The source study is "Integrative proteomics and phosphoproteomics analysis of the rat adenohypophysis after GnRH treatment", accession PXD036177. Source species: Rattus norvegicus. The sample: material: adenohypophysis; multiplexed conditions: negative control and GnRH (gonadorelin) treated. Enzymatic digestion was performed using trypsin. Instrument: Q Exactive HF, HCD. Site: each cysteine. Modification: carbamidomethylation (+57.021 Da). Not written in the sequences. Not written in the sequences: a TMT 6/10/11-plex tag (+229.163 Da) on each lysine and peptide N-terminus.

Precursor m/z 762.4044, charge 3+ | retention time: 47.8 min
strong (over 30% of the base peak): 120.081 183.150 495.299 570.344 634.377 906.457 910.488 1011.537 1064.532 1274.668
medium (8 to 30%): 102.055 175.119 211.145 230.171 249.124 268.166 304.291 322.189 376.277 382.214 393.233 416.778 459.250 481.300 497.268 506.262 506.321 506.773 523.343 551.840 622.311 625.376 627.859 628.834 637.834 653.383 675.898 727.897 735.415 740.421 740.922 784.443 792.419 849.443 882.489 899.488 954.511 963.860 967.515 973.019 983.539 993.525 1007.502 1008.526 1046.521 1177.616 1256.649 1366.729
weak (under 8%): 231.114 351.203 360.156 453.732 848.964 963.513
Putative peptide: YLQEFTPLGTGGGLYHFR
Confidence in the match: 99%
Other contenders: none
Modifications: only the fixed ones; Molecular formula: C105[13C]4H158N25[15N]O28; Bonds covered: 15 of 17; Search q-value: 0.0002; Protein match: Mannose-1-phosphate guanylyltransferase regulatory subunit alpha (Gmppa, Q5XIC1); Residues: 82-99; Protein's organism: Rattus norvegicus; Neutral mass: 2284.191 Da
Annotated peaks: 102.055 [imm E], 120.081 [imm F], 175.119 [y1], 183.150 [int(PL-CO)], 211.145 [int(PL)], 230.171 [intact tag], 231.114 [int(FT-H2O)], 249.124 [int(FT)], 268.166 [int(PLG)], 322.189 [y2], 393.233 [b1], 453.732 [y8++], 459.250 [y3], 506.321 [b2], 622.311 [y4], 628.834 [y12-H2O++], 634.377 [b3], 637.834 [y12++], 792.419 [y6], 849.443 [y7], 882.489 [a5], 906.457 [y8], 910.488 [b5], 983.539 [a6], 993.525 [b6-H2O], 1007.502 [y9], 1011.537 [b6], 1046.521 [y10-H2O], 1064.532 [y10], 1177.616 [y11], 1256.649 [y12-H2O], 1274.668 [y12]